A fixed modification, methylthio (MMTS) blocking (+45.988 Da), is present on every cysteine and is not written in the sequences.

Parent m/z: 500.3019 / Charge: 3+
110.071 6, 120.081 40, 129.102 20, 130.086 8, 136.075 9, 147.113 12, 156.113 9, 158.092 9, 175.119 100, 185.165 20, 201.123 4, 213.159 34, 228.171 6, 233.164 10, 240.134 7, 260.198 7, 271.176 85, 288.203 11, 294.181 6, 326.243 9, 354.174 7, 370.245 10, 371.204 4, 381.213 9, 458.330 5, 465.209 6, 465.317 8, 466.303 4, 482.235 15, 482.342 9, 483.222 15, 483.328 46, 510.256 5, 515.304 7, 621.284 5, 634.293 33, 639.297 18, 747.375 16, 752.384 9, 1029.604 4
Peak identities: 147.113 y1; 260.198 y2; 1029.604 y9; 515.304 y9++; 213.159 b2; 129.102 y1-H2O; 130.086 y1-NH3; 185.165 a2
Putative peptide: VIEKPM(ox)AIDIILK (90%)
Mods: oxidation on M6; Molecular formula: C69H123N15O19S; Monoisotopic mass: 1497.8840 Da; Error: -0.1 ppm; Matched intensity: 17%; Bond coverage: 4 of 12; From protein: Nuclear protein STH1/NPS1 (STH1, P32597); Position in protein: 1293-1305; Organism: Saccharomyces cerevisiae; Precursor neutral mass: 1497.884 Da; Residues the ladder does not order: V1-I2, E3-K4, P5-I11

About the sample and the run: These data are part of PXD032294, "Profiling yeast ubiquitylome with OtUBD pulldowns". Biological source: Saccharomyces cerevisiae. The study tests an affinity resin built from a high-affinity ubiquitin-binding domain (OtUBD) for enriching ubiquitylated proteins from budding yeast lysates. One experiment compares OtUBD resin with a control resin under native and denaturing lysis. A second compares OtUBD-enriched ubiquitylomes of wild-type yeast with E3 ligase deletion strains (bre1Δ, pib1Δ) by label-free quantitation. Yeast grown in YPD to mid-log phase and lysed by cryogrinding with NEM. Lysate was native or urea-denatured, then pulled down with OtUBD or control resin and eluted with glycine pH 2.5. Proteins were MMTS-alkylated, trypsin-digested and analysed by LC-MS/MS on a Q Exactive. The sample: material: whole cell lysate, affinity pulldown eluate; medium: YPD; time: mid-exponential phase. The digest was prepared with trypsin. Analysis was carried out on Q Exactive.